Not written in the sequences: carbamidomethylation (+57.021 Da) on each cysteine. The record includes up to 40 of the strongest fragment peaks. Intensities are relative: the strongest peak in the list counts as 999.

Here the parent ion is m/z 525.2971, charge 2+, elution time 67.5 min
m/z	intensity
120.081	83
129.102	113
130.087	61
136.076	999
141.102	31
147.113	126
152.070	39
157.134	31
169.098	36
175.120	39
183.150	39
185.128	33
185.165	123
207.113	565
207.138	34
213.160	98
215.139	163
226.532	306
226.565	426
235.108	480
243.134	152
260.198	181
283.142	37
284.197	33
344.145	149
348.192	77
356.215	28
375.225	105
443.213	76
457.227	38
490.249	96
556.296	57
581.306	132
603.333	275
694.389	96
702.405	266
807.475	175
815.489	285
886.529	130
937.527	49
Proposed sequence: YALVLDDLK, 0.99
Error: -0.8 ppm
Share of listed intensity explained: 69%
Bond coverage: 8 of 8
Protein match: Putative peroxiredoxin (FOMPIDRAFT_1169842, S8DNX1)
Protein positions: 139-147
Order not fixed by the main ion series: none
Ion assignments:
136.076: imm. Y
207.113: a(2)
235.108: b(2)
815.489: y(7)
603.333: y(5)
702.405: y(6)
260.198: y(2)
344.145: internal LDD
886.529: y(8)
147.113: y(1)
185.165: internal LV-CO
129.102: y(1)-H2O
375.225: y(3)
213.160: internal LV
490.249: y(4)
348.192: b(3)
443.213: internal VLDD
130.087: y(1)-NH3
457.227: internal LDDL
284.197: internal ALV
185.128: internal AL
157.134: internal AL-CO

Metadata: The sample was obtained from Fomitopsis pinicola. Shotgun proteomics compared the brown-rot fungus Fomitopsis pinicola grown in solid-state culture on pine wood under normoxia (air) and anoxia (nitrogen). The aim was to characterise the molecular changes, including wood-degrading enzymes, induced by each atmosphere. Enzyme: trypsin. Data acquired on Orbitrap Exploris 480.